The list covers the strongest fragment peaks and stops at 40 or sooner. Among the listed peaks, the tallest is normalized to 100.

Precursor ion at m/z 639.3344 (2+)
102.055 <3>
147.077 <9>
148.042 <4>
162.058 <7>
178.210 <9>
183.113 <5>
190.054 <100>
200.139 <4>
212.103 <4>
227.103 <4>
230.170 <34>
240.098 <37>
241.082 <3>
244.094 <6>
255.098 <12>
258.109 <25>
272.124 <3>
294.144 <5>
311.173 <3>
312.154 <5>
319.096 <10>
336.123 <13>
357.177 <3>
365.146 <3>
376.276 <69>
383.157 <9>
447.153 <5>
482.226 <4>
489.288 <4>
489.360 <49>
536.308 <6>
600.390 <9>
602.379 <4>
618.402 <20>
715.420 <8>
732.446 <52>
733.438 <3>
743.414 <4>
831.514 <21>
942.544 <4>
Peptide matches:
1. [Acetyl]-M[Oxidation]EQVNELK[TMT6plex]	0.99
Modifications: acetylation on the N-terminus, oxidation on M1 and a TMT 6/10/11-plex tag on K8 | Formula: C51[13C]4H93N12[15N]O19S | Calculated monoisotopic mass: 1276.6536 Da | Error: +0.5 ppm | Bonds covered: 7 of 7 | From protein: Stress-induced-phosphoprotein 1 (Stip1, Q60864)
Annotation: {"102.055": "imm E", "162.058": "a1", "190.054": "b1", "230.170": "whole tag", "240.098": "int. EQ-H2O", "244.094": "int. NE", "255.098": "b2-CH4SO", "258.109": "int. EQ", "319.096": "b2", "357.177": "int. EQV", "376.276": "y1", "383.157": "b3-CH4SO", "447.153": "b3", "482.226": "b4-CH4SO", "489.360": "y2", "600.390": "y3-H2O", "618.402": "y3", "715.420": "y4-NH3", "732.446": "y4", "831.514": "y5", "942.544": "y6-NH3"}

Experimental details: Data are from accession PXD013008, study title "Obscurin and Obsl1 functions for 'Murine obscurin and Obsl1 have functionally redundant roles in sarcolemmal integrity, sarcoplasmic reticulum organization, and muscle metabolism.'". Taxonomy: Mus musculus. Sample conditions: run type: fraction series; material: tibialis anterior muscle. Cleaved with trypsin. Recorded with HCD fragmentation (instrument: LTQ Orbitrap Elite).